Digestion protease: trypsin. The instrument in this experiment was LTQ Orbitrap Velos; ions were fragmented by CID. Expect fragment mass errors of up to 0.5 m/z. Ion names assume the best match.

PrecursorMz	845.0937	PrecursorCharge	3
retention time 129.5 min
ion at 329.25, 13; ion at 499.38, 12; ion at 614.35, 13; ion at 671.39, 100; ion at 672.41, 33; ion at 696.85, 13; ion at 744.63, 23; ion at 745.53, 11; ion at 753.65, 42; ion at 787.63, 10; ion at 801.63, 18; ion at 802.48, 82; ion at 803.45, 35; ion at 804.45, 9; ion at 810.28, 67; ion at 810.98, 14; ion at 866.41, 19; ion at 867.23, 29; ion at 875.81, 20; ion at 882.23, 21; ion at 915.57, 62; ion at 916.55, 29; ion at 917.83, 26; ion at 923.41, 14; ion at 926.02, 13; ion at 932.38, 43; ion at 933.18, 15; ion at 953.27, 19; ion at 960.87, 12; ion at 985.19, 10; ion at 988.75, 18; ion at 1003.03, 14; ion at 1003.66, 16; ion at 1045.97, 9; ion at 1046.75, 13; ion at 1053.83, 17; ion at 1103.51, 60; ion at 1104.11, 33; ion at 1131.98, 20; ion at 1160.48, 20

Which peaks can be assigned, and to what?
y3 +GPR 329.25
y5 +AV 499.38
y6 +D 614.35
y7 +G 671.39
y8 +M 802.48
y9 +L 915.57
y16++ 882.23
y17++ +A 917.83
y18++ +A 953.27
y19++ +A 988.75
y20++ +D 1045.97
y22++ +VE 1160.48
b14++ 753.65
b15++ +I 810.28
b16++ +L 866.41
b17++ +M 932.38
b18++ +G 960.87
b20++ +DA 1053.83
b21++ +V 1103.51
b22++ +G 1131.98
b14-H2O++ 744.63
y7 isotope 672.41
y8 isotope 803.45
y9 isotope 916.55

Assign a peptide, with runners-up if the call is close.
ITVEDAAAADRMFNILMGDAVGPR
Estimated confidence: fairly confident, 90%

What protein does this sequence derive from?
DNA gyrase subunit B (gyrB, D4GZ01), residues 600 to 623.

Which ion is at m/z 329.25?
That peak, m/z 329.25, is y3: the last 3 residues (GPR), charge 1+.

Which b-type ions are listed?
b14, b15, b16, b17, b18, b20, b21 and b22.

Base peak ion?
The ion observed at m/z 671.39 is y7. It represents the last 7 residues (GDAVGPR), charge 1+.